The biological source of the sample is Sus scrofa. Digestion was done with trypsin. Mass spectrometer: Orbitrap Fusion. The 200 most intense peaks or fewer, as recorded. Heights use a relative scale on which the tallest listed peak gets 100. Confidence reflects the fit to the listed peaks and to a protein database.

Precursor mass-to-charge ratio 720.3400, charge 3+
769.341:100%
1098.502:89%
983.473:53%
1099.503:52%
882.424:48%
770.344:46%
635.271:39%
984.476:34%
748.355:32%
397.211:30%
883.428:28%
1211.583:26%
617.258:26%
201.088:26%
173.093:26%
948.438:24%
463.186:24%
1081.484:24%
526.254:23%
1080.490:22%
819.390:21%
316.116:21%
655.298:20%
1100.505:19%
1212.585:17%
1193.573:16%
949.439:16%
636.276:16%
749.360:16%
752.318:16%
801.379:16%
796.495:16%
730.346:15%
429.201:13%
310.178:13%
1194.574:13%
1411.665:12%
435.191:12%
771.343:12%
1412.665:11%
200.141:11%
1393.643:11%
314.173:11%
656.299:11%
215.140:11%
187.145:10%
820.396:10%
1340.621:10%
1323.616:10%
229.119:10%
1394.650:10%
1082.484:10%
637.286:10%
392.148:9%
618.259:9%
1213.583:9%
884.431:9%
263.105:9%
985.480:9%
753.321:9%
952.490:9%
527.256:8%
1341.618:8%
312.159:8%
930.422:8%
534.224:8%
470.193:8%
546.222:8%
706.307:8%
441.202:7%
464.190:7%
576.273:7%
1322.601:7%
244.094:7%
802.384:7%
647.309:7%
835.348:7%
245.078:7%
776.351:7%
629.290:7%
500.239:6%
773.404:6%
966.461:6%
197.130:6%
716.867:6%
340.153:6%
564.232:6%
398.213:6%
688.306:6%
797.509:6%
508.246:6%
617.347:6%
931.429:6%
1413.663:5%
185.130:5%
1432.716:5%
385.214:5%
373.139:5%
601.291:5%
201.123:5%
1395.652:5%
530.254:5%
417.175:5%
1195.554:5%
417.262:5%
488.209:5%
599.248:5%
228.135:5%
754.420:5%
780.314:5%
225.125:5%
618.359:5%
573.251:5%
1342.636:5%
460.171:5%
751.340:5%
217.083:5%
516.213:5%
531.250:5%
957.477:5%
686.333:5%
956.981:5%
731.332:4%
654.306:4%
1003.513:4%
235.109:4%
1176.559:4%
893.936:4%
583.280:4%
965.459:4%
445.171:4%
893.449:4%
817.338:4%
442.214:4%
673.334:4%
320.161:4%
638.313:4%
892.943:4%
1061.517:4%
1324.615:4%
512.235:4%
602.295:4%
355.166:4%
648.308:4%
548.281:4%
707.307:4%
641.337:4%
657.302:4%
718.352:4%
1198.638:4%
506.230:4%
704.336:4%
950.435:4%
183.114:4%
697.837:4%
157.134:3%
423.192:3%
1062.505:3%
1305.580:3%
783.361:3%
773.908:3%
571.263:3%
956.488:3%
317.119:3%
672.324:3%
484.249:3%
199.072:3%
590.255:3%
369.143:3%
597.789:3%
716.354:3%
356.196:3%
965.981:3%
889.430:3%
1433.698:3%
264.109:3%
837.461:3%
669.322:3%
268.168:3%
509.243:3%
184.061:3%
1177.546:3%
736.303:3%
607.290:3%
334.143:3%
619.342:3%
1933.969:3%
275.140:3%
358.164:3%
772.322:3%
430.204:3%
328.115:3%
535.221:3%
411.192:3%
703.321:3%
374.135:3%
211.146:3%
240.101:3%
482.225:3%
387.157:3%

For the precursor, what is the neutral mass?
The neutral mass is 2157.998 Da, from (m/z − 1.00728) × 3.

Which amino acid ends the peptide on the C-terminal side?
Residue: lysine (K).

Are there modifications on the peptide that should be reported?
Negative.

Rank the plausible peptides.
TAFDEAIAELDTLNEESYK
Match confidence: firm, 99%

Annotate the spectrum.
y2: 310.178
y3: 397.211
y4: 526.254
y5: 655.298
y6: 769.341
y7: 882.424
y8: 983.473
y9: 1098.502
y10: 1211.583
y11: 1340.621
y12: 1411.665
b2: 173.093
b3: 320.161
b4: 435.191
b5: 564.232
b6: 635.271
b7: 748.355
b8: 819.390
b9: 948.438
b10: 1061.517
b11: 1176.559
y4-H2O: 508.246
y6-NH3: 752.318
y8-H2O: 965.459
y9-H2O: 1080.490
y9-NH3: 1081.484
y10-H2O: 1193.573
y10-NH3²⁺: 597.789
b4-H2O: 417.175
b5-H2O: 546.222
b6-H2O: 617.258
b7-H2O: 730.346
b8-H2O: 801.379
b9-H2O: 930.422
internal-AI-CO: 157.134
internal-AI: 185.130
internal-TL-CO: 187.145
internal-TL-H2O: 197.130
internal-DT-H2O: 199.072
internal-LN-CO: 200.141
internal-EA: 201.088
internal-LD-CO: 201.123
internal-TL: 215.140
internal-DT: 217.083
internal-LN: 228.135
internal-LD: 229.119
internal-FD-CO: 235.109
internal-NE: 244.094
internal-DE: 245.078
internal-FD: 263.105
internal-EAI: 314.173
internal-DEA: 316.116
internal-AFD: 334.143
internal-ELD-H2O: 340.153
internal-ELD: 358.164
internal-NEE: 373.139
internal-FDE-H2O: 374.135
internal-EAIA: 385.214
internal-FDE: 392.148
internal-DEAI: 429.201
internal-NEES: 460.171
internal-AFDE: 463.186
internal-FD+i: 264.109
internal-DEA+i: 317.119
y3+i: 398.213
internal-DEAI+i: 430.204
internal-AFDE+i: 464.190
y4+i: 527.256
b6-H2O+i: 618.259
b6+i: 636.276
y5+i: 656.299
y5+2i: 657.302
b7+i: 749.360
y6-NH3+i: 753.321
y6+i: 770.344
y6+2i: 771.343
b8-H2O+i: 802.384
b8+i: 820.396
y7+i: 883.428
y7+2i: 884.431
b9-H2O+i: 931.429
b9+i: 949.439
b9+2i: 950.435
y8+i: 984.476
y8+2i: 985.480
y9-NH3+i: 1082.484
y9+i: 1099.503
y9+2i: 1100.505
y10-H2O+i: 1194.574
y10+i: 1212.585
y10+2i: 1213.583
y11+i: 1341.618
y12+i: 1412.665
y12+2i: 1413.663

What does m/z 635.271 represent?
The peak at m/z 635.271 is the ion b6, which here means the first 6 residues (TAFDEA), charge 1+.

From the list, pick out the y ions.
y2, y3, y4, y5, y6, y7, y8, y9, y10, y11 and y12.

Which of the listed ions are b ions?
b2, b3, b4, b5, b6, b7, b8, b9, b10 and b11.